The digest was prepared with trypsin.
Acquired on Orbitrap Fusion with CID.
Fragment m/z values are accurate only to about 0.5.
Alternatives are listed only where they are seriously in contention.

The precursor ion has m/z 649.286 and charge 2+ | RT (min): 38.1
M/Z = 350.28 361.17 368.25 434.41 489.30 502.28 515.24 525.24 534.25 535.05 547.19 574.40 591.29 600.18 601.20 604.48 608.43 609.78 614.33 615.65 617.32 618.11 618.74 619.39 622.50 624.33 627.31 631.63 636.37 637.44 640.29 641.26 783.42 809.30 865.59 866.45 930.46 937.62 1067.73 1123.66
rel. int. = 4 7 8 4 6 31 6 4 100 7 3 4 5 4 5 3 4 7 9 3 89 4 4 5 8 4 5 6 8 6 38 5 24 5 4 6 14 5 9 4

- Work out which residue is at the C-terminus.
  It is arginine (R).

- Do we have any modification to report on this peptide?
  Yes, the peptide carries oxidation on M4.

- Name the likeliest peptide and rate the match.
  TEHM(+15.99)FFQGER
Reliability: almost certain

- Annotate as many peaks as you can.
  350.28 b3-H2O, 361.17 y3, 368.25 b3, 489.30 y4, 515.24 b4, 534.25 y8++, 619.39 y5-NH3, 636.37 y5, 640.29 prec-H2O++, 783.42 y6, 809.30 b6, 930.46 y7